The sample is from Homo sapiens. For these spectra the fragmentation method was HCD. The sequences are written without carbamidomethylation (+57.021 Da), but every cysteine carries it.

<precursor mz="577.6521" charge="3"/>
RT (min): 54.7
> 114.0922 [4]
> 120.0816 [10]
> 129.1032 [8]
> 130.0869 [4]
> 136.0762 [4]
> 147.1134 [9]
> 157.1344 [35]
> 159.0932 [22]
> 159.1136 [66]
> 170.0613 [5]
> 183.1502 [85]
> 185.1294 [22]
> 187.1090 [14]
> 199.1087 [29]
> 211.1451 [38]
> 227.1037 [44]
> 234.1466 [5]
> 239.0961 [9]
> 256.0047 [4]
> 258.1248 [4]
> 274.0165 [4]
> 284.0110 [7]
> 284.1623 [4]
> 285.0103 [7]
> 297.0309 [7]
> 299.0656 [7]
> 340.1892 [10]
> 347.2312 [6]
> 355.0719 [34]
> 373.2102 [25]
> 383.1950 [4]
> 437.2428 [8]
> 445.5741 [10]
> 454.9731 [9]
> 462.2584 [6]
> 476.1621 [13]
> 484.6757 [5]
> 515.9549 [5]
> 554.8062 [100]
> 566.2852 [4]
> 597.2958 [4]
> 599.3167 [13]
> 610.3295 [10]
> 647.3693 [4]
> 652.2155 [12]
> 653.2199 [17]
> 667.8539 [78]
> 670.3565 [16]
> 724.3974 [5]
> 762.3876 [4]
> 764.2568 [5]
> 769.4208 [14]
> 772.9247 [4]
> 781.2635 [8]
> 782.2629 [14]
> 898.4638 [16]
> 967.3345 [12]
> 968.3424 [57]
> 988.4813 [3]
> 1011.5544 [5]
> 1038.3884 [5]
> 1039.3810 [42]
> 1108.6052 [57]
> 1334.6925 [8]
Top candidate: SVPLPEPLEVAHDLSK
Assignment confidence: almost certain
Modified residues: none; Chemical formula: C78H127N19O25; Error: +5.4 ppm; Cleavages seen: 13 of 15; Neutral mass: 1729.934 Da
Annotated peaks:
> 114.0922 [4] <unknown>
> 120.0816 [10] <unknown>
> 129.1032 [8] <y1-H2O>
> 130.0869 [4] <y1-NH3>
> 136.0762 [4] <unknown>
> 147.1134 [9] <y1>
> 157.1344 [35] <unknown>
> 159.0932 [22] <unknown>
> 159.1136 [66] <a2>
> 170.0613 [5] <unknown>
> 183.1502 [85] <unknown>
> 185.1294 [22] <unknown>
> 187.1090 [14] <b2>
> 199.1087 [29] <unknown>
> 211.1451 [38] <unknown>
> 227.1037 [44] <unknown>
> 234.1466 [5] <y2>
> 239.0961 [9] <unknown>
> 256.0047 [4] <unknown>
> 258.1248 [4] <unknown>
> 274.0165 [4] <unknown>
> 284.0110 [7] <unknown>
> 284.1623 [4] <b3>
> 285.0103 [7] <unknown>
> 297.0309 [7] <unknown>
> 299.0656 [7] <unknown>
> 340.1892 [10] <LPE internal>
> 347.2312 [6] <y3>
> 355.0719 [34] <unknown>
> 373.2102 [25] <unknown>
> 383.1950 [4] <unknown>
> 437.2428 [8] <PLPE internal>
> 445.5741 [10] <unknown>
> 454.9731 [9] <unknown>
> 462.2584 [6] <y4>
> 476.1621 [13] <unknown>
> 484.6757 [5] <unknown>
> 515.9549 [5] <unknown>
> 554.8062 [100] <y10 2+>
> 566.2852 [4] <PEPLE internal>
> 597.2958 [4] <unknown>
> 599.3167 [13] <y5>
> 610.3295 [10] <unknown>
> 647.3693 [4] <unknown>
> 652.2155 [12] <unknown>
> 653.2199 [17] <unknown>
> 667.8539 [78] <y12 2+>
> 670.3565 [16] <y6>
> 724.3974 [5] <y13 2+>
> 762.3876 [4] <unknown>
> 764.2568 [5] <unknown>
> 769.4208 [14] <y7>
> 772.9247 [4] <y14 2+>
> 781.2635 [8] <unknown>
> 782.2629 [14] <unknown>
> 898.4638 [16] <y8>
> 967.3345 [12] <unknown>
> 968.3424 [57] <unknown>
> 988.4813 [3] <unknown>
> 1011.5544 [5] <y9>
> 1038.3884 [5] <unknown>
> 1039.3810 [42] <unknown>
> 1108.6052 [57] <y10>
> 1334.6925 [8] <y12>